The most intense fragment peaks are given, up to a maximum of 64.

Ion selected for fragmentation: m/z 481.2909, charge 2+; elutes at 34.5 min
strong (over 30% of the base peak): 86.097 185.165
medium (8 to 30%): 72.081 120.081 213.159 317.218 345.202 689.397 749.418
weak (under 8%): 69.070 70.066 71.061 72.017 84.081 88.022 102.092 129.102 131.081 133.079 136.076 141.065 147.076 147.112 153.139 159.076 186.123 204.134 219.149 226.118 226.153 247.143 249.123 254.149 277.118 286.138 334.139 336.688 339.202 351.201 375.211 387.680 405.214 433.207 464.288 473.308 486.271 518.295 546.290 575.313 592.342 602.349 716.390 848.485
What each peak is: 147.112 (y1 +K), 204.134 (y2 +G), 317.218 (y3 +I), 473.308 (y5 +GV), 602.349 (y6 +E), 749.418 (y7 +F), 375.211 (y7^2+), 848.485 (y8 +V), 213.159 (b2 +IV), 546.290 (b5 +FEG), 129.102 (y1-H2O), 186.123 (y2-H2O), 185.165 (a2), 518.295 (a5), 219.149 (internal-VF-CO), 247.143 (internal-VF), 249.123 (internal-FE-CO), 277.118 (internal-FE), 286.138 (internal-EGV), 334.139 (internal-FEG), 433.207 (internal-VFEG), 72.081 (imm(V)), 84.081 (imm(K-NH3)), 86.097 (imm(L/I)), 120.081 (imm(F))
Suggested sequence: IVFEGVIGK
Match confidence: 99%
PTMs: none
Molecular formula: C46H76N10O12
Monoisotopic mass: 960.5644 Da
Precursor error: +2.9 ppm
Share of listed intensity explained: 73%
Bonds covered: 8 of 8
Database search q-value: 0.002
Protein match: Neuropilin-2 (NRP2, O60462)
Measured neutral mass: 960.567 Da
Residues whose order the peaks leave open: none

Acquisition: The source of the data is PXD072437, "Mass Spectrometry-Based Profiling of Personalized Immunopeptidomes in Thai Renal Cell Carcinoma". The biological source of the sample is Homo sapiens. The sample: material: kidney tumour tissue; clinical group: renal cell carcinoma; extract: HLA class I immunopeptides (W6/32 immunoprecipitation); fraction: 4. No protease step here; the peptides were measured undigested. What were the spectra measured on? Q Exactive HF.